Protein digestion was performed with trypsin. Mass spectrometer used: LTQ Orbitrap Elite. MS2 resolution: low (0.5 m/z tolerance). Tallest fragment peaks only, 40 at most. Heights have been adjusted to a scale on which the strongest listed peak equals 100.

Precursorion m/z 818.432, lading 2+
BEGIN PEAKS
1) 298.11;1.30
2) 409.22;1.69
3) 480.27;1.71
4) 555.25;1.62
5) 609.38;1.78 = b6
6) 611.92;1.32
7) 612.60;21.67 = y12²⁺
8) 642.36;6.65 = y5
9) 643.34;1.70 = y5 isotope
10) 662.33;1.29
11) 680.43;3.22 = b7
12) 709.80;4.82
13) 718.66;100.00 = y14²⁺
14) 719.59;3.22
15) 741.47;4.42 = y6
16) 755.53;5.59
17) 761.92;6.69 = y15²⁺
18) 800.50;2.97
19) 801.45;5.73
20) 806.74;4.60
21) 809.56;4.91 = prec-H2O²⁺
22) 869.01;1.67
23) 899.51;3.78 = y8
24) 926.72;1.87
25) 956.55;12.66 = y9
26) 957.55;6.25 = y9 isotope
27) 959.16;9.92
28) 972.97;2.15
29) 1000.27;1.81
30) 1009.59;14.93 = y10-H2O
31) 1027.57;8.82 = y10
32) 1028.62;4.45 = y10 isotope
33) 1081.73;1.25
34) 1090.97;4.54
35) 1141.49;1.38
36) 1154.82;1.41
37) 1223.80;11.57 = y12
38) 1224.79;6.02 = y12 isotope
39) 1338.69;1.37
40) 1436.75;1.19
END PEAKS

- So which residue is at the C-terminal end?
  Arginine, i.e. R.

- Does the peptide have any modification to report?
  Yes, a heavy SILAC label on R16.

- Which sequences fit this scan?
  LSPDPVAGSAVSQELR(+10)
Estimated probability: 99%

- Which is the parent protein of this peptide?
  Telomerase Cajal body protein 1 (WRAP53, Q9BUR4), residues 53 to 68.

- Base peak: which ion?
  The signal at m/z 718.66 corresponds to y14²⁺, namely the last 14 residues (PDPVAGSAVSQELR), charge 2+.

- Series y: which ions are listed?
  y5, y6, y8, y9, y10, y12, y14 and y15.

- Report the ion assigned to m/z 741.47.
  Assignment for m/z 741.47: y6, i.e. the last 6 residues (VSQELR), charge 1+.